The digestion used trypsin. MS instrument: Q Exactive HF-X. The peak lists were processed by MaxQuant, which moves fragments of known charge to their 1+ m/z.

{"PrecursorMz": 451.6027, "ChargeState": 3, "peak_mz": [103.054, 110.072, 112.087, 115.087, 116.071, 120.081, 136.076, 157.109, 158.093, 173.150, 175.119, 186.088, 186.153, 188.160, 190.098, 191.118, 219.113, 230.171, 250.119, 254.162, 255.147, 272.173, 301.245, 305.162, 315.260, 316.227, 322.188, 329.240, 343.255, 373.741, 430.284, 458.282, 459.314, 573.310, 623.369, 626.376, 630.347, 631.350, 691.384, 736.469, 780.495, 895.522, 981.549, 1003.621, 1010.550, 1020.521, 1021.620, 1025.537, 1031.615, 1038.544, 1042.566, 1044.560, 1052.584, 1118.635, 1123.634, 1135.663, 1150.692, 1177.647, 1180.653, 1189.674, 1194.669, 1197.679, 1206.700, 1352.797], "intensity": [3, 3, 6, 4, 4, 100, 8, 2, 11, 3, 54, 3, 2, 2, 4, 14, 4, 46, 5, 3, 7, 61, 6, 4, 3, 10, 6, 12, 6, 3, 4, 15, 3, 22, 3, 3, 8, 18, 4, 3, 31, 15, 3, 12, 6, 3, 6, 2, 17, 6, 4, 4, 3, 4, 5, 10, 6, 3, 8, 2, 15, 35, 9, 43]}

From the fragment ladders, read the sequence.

The precursor at m/z 451.6027 with charge 3+ has a neutral mass of 1351.786 Da.

Here is the y series, read from the C-terminus and starting from water plus a proton (19.018):
y1 175.119: +156.101 = R
y2 322.188: +147.069 = F
y4 780.495: +458.307 = possibly K(+229.16) + T (order not shown)
y5 895.522: +115.027 = D
y6 1010.550: +115.028 = D
From the final y ion to the full peptide (MH+): 342.24 = L/I with the terminal +229.16

We read the b series from the N-terminus, starting from a proton (1.007):
b1 343.255: +342.248 = L/I with the terminal +229.16
b2 458.282: +115.027 = D
b3 573.310: +115.028 = D
b5 1031.615: +458.305 = possibly K(+229.16) + T (order not shown)
MH+ - H2O - last b ion: 303.17 = possibly F + R (order not shown)

Result: [TMT6plex]-LDD(458.305 Da)FR, incomplete where a mass is shown. Each L may be isoleucine.

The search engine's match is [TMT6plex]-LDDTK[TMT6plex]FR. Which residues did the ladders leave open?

The gap of 458.305 is TK[TMT6plex], calculated 458.306.
The peptide's calculated mass is 1351.787 Da.

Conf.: 0.95
Peak labels: 112.087 is Imm-R-17; 120.081 is Imm-F; 157.109 is y1-18; 158.093 is y1-17; 175.119 is y1; 230.171 is intact tag; 305.162 is y2-17; 315.260 is a1; 322.188 is y2; 343.255 is b1; 430.284 is a2; 458.282 is b2; 573.310 is b3; 780.495 is y4; 895.522 is y5; 1003.621 is a5; 1010.550 is y6; 1031.615 is b5; 1352.797 is parent